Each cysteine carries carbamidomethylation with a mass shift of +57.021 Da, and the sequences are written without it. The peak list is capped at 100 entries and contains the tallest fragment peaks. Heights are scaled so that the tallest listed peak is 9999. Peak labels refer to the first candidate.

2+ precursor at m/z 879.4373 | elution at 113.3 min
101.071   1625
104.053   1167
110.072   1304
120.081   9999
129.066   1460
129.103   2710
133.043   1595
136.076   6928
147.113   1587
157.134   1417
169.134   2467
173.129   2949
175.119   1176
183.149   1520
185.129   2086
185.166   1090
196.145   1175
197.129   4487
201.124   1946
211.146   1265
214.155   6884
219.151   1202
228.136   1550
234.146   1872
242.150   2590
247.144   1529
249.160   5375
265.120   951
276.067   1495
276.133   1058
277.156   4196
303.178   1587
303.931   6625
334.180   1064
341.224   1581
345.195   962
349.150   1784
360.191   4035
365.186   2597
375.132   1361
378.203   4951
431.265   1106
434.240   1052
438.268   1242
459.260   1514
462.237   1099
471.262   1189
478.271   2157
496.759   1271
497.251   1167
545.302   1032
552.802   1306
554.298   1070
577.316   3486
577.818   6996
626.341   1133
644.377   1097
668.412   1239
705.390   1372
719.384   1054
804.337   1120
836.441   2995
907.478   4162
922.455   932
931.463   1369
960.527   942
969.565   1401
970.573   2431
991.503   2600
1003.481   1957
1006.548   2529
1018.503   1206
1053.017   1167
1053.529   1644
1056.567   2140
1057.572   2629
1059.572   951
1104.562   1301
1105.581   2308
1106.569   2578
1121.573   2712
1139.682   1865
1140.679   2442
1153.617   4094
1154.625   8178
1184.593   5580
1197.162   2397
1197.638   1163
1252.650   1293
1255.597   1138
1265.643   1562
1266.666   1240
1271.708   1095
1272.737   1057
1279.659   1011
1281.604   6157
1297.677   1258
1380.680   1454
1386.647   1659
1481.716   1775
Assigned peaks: 104.053 -> imm M; 129.103 -> y1-H2O; 133.043 -> imm C(cam); 136.076 -> imm Y; 147.113 -> y1; 234.146 -> y2; 249.160 -> a2; 277.156 -> b2; 360.191 -> b3-H2O; 365.186 -> y3; 375.132 -> internal-VCD; 378.203 -> b3; 459.260 -> b4-H2O; 478.271 -> y4; 836.441 -> y7; 907.478 -> y8; 1006.548 -> y9; 1121.573 -> y10; 1281.604 -> y11; 1380.680 -> y12; 1481.716 -> y13
Shortlist:
  LYTVCDVAMNIIMSK [secure, 99%]
Mods: only the fixed ones; Bonds covered: 11 of 14; Measured neutral mass: 1756.860 Da

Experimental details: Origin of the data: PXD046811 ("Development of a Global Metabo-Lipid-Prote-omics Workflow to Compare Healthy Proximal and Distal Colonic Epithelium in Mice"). The sample material stems from Mus musculus. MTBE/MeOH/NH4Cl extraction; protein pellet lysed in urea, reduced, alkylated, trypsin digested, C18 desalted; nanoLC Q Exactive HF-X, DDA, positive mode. Sample conditions: genotype: wild type; health: healthy. Proteolytic enzyme: trypsin. MS/MS on Q Exactive HF-X, fragmentation by HCD.